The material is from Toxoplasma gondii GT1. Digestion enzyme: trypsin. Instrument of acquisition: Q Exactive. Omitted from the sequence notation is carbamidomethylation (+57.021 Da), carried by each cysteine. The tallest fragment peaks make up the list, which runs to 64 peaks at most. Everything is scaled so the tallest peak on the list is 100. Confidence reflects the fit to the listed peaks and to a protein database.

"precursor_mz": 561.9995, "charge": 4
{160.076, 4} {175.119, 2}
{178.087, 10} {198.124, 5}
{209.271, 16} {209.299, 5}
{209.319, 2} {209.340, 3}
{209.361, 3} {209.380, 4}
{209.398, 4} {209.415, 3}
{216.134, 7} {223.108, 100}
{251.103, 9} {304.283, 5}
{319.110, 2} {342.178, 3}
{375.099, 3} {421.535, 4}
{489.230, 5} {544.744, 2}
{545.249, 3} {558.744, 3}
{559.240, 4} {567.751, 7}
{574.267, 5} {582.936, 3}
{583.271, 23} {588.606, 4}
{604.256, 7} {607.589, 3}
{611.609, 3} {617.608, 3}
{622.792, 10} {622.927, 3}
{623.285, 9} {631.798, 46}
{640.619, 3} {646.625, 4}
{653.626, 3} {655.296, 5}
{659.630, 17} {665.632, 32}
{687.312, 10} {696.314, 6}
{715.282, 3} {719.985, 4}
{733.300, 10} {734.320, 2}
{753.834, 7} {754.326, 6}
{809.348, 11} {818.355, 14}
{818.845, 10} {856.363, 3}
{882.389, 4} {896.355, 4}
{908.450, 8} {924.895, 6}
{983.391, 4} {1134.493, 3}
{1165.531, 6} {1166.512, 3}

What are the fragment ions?
198.124  int SK-H2O
216.134  int SK
223.108  a2
251.103  b2
421.535  y11+++
583.271  y10++
588.606  y15+++
617.608  y16+++
623.285  y11-NH3++
631.798  y11++
646.625  y17+++
655.296  y6
665.632  y18+++
687.312  y12-H2O++
696.314  y12++
719.985  y19+++
753.834  y13++
809.348  y14-H2O++
818.355  y14++
882.389  y15++
908.450  y8
983.391  b9
1165.531  y10

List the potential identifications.
#1 SYGSSKEDEPPCPRPGCGHK - 99%

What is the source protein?
protein-synthesizing GTPase (TGGT1_235970, A0A125YRD1), residues 98 to 117.

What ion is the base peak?
m/z 223.108 is due to a2, that is, the first 2 residues (SY), charge 1+, minus CO.

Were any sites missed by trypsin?
Yes: after K6 (1 in all).